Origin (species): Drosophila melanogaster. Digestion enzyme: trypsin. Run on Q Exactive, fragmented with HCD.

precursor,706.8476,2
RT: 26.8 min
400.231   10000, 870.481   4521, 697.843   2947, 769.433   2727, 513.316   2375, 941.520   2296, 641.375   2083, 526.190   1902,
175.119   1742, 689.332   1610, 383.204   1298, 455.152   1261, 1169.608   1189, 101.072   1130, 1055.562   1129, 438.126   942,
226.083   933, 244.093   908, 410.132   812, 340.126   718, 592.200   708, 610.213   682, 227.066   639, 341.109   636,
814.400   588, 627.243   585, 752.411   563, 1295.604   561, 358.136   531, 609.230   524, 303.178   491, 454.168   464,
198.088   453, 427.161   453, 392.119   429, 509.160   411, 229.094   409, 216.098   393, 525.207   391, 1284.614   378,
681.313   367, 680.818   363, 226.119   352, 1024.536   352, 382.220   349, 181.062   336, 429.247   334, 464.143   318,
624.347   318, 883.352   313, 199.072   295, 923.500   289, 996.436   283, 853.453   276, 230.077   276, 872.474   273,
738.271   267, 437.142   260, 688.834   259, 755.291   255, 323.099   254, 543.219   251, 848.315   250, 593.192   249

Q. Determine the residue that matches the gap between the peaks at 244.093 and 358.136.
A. A difference of 114.043 is observed; it matches asparagine (N), residue mass 114.043.

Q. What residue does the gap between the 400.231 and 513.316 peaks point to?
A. The peaks are 113.085 apart, matching leucine or isoleucine (L/I) with residue mass 113.084.

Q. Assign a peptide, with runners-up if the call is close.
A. QDNNATQQLPQR
Confidence: firm, 99%

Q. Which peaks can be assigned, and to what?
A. {"a1": 101.072, "y1": 175.119, "a2": 216.098, "b2-H2O": 226.083, "int. PQ": 226.119, "b2-NH3": 227.066, "int. NN": 229.094, "int. DN": 230.077, "b2": 244.093, "y2": 303.178, "b3-H2O": 340.126, "b3-NH3": 341.109, "b3": 358.136, "y3-H2O": 382.220, "y3-NH3": 383.204, "y3": 400.231, "b4-H2O": 454.168, "b4-NH3": 455.152, "y4": 513.316, "b5-H2O": 525.207, "b5-NH3": 526.190, "b5": 543.219, "y5-NH3": 624.347, "b6-NH3": 627.243, "y5": 641.375, "precursor-H2O++": 697.843, "y6-NH3": 752.411, "b7-NH3": 755.291, "y6": 769.433, "y7-NH3": 853.453, "y7": 870.481, "b8-NH3": 883.352, "y8-H2O": 923.500, "y8": 941.520, "b9-NH3": 996.436, "y9": 1055.562, "y10": 1169.608}

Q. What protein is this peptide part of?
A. Protein no-on-transient A (nonA, Q04047), residues 7 to 18; the same sequence is also encoded elsewhere (other genes: 1).

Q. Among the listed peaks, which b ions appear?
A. b2, b3 and b5.